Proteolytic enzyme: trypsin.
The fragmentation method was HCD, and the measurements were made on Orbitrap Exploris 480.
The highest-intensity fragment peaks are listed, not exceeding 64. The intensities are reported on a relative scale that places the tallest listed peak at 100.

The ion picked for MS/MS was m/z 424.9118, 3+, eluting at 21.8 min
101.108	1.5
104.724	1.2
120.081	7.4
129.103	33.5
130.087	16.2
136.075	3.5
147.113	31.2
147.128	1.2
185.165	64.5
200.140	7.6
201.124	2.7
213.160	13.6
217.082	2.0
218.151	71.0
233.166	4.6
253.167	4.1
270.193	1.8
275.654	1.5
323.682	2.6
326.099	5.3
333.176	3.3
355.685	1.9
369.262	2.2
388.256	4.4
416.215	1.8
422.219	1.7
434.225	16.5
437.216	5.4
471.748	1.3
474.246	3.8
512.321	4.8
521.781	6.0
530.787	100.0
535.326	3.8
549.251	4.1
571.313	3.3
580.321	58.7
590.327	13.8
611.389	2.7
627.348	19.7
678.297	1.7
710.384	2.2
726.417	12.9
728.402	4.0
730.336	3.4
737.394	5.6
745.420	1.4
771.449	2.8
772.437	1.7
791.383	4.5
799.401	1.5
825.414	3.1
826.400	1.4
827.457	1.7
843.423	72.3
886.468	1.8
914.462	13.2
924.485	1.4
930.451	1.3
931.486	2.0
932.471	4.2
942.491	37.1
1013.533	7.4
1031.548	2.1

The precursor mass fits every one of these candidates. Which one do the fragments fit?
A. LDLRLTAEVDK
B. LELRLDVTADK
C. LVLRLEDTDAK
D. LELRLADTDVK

C, i.e. LVLRLEDTDAK. Matching b and y ions: 3 for A, 5 for B, 11 for C and 3 for D.

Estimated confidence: very strong, 99%
Assignments:
101.108: K immonium
129.103: y1-H2O
130.087: y1-NH3
147.113: y1
185.165: a2
200.140: y2-H2O
201.124: y2-NH3
213.160: b2
217.082: internal DT
218.151: y2
233.166: b4-NH3++
270.193: internal LR
333.176: y3
369.262: internal VLR
416.215: y4-H2O
434.225: y4
474.246: y8++
512.321: internal LRLE
521.781: y9-H2O++
530.787: y9++
549.251: y5
571.313: y10-H2O++
580.321: y10++
678.297: y6
791.383: y7
930.451: y8-NH3